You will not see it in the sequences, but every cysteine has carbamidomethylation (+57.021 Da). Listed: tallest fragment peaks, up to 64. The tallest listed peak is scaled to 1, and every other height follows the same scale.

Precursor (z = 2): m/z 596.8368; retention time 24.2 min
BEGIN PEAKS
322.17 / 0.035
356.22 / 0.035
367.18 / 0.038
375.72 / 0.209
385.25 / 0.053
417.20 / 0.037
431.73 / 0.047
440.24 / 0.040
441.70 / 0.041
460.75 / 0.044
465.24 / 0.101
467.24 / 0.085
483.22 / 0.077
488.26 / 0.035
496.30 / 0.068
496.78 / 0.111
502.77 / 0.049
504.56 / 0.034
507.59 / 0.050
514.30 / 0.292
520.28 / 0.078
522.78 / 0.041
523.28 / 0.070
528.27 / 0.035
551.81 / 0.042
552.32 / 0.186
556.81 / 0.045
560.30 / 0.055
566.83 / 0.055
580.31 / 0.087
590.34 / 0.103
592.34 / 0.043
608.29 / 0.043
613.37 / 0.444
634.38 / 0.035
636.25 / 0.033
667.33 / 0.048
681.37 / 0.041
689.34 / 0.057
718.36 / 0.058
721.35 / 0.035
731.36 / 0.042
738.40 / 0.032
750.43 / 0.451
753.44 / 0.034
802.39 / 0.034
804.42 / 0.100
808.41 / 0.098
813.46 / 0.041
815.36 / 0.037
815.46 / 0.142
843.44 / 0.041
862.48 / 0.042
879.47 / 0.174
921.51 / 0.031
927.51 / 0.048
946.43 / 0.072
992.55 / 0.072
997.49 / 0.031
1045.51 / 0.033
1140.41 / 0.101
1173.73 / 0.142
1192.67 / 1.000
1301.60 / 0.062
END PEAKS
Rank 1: SLLEHVELPR
Est. probability: 0.99
Precursor mass error: -1.8 ppm
Matched intensity: 57%
Bonds covered: 7 of 9
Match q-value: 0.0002
Protein match: Dematin (DMTN, Q08495)
Location: 71-80
Taxon: Homo sapiens
Fragment annotation: y3 at 385.25; y4 at 514.30; y5 at 613.37; y6 at 750.43; y6^2 at 375.72; y7 at 879.47; y7^2 at 440.24; y8 at 992.55; y8^2 at 496.78; b5 at 580.31; b7 at 808.41; b8 at 921.51; y4-H2O at 496.30; y7-NH3^2 at 431.73; y8-NH3^2 at 488.26; a5 at 552.32; precursor at 1192.67

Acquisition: Derived from Homo sapiens. enzyme=trypsin. The instrument was maXis.